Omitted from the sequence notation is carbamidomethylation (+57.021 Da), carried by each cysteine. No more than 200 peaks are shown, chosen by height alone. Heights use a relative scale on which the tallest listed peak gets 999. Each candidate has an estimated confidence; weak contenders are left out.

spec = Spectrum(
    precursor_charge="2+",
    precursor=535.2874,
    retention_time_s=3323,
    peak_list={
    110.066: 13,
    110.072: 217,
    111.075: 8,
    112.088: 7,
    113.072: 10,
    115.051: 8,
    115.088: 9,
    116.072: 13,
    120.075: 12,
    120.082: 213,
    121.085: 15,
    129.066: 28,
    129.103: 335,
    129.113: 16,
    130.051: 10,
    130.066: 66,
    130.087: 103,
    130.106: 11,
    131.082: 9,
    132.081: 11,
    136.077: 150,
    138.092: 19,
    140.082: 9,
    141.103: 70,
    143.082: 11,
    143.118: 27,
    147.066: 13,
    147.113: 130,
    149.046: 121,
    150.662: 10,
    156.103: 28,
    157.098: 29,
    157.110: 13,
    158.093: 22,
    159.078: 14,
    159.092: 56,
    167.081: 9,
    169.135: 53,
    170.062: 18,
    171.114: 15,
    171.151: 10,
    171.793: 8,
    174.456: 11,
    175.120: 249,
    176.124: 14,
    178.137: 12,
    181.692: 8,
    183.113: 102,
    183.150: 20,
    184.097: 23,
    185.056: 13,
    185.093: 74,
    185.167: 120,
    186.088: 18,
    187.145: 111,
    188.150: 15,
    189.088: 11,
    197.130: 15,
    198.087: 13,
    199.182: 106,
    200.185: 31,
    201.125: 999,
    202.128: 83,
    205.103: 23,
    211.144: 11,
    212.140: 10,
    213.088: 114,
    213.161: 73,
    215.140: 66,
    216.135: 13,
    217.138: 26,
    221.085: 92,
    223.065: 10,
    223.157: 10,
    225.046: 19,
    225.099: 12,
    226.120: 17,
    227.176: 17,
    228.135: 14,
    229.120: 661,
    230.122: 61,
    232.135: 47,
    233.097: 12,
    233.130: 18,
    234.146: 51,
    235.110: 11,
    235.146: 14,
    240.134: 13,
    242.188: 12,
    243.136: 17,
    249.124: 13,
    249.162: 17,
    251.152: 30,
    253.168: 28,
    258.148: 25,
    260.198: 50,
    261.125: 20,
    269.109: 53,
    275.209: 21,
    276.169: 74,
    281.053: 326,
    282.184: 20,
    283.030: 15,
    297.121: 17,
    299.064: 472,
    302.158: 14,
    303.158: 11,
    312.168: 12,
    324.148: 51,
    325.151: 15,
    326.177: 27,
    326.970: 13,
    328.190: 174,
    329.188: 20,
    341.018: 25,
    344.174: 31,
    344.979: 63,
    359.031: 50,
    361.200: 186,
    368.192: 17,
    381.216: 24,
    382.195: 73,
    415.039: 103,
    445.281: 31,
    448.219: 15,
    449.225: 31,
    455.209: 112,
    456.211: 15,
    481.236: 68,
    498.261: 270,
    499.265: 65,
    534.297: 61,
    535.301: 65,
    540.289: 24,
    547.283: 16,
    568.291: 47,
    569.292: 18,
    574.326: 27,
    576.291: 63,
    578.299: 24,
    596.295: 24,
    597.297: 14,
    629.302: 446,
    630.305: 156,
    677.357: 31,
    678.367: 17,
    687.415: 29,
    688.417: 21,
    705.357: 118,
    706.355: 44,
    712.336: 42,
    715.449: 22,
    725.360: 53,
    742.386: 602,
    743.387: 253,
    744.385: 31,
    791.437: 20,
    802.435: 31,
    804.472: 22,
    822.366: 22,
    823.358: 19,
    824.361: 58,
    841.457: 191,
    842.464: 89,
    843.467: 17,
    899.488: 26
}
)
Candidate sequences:
  DLVLMHWR - confident
Modifications: none | Formula: C49H76N14O11S | Monoisotopic mass: 1068.5539 Da | Error: +6.0 ppm | Explained intensity: 50% | Backbone bonds with an ion: 6 of 7 | Protein's organism: Homo sapiens | Measured neutral mass: 1068.560 Da | Stretches of unproven order: D1-L2
Peaks accounted for:
175.12: y1
361.20: y2
498.26: y3
629.30: y4
742.39: y5
841.46: y6
229.12: b2
328.19: b3
157.11: y1-H2O
158.09: y1-NH3
344.17: y2-NH3
481.24: y3-NH3
725.36: y5-NH3
201.13: a2
185.17: internal-LV-CO
213.16: internal-LV
269.11: internal-MH
324.15: internal-HW
382.20: internal-LMH
110.07: H immonium
112.09: R-NH3 immonium
129.11: R immonium
159.09: W immonium
111.08: H immonium M+1
176.12: y1 M+1
202.13: a2 M+1
230.12: b2 M+1
325.15: internal-HW M+1
499.27: y3 M+1
630.31: y4 M+1
743.39: y5 M+1
744.39: y5 M+2
842.46: y6 M+1
843.47: y6 M+2

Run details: This one is from Homo sapiens. Fragmentation technique: HCD.